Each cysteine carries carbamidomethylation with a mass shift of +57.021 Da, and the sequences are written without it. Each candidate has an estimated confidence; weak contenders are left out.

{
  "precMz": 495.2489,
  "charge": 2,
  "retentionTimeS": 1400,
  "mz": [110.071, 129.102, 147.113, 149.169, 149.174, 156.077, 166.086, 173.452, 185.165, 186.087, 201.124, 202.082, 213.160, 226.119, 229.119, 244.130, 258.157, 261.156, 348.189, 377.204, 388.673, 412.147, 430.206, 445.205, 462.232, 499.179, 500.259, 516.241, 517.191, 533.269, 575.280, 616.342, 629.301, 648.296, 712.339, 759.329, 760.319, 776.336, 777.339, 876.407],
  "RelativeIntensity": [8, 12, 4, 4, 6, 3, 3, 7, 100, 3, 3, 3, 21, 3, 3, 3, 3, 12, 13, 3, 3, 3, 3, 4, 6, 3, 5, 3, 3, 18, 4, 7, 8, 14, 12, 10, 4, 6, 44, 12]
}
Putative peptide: LVEDANSNK (very strong)
Calculated monoisotopic mass: 988.4825 Da
Error: +0.7 ppm
Cleavages seen: 8 of 8
Protein: Heavy metal translocating P-type ATPase (HMPREF0397_1123, D5RD38)
Species: Fusobacterium nucleatum
Precursor neutral mass: 988.483 Da
Order not shown by the fragments: none
Peak labels: {"185.165": "a2+", "777.339": "y7+", "213.160": "b2+", "533.269": "y5+", "648.296": "y6+", "348.189": "y3+", "129.102": "y1-H2O+", "876.407": "y8+", "261.156": "y2+", "759.329": "y7-H2O+", "462.232": "y4+", "760.319": "y7-NH3+", "147.113": "y1+", "445.205": "y4-NH3+", "201.124": "int(VE-CO)", "186.087": "int(AN)", "516.241": "y5-NH3+", "244.130": "y2-NH3+", "202.082": "int(NS)", "229.119": "int(VE)"}

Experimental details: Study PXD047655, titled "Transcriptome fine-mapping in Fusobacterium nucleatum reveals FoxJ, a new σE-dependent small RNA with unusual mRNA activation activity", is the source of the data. Sampled organism(s): Fusobacterium nucleatum subsp. nucleatum ATCC 23726. Sample conditions: strain: ATCC 23726; material: cells; genome: NZ_CP028109.1. Proteins were subjected to digestion with trypsin. Acquisition: HCD on Orbitrap Fusion.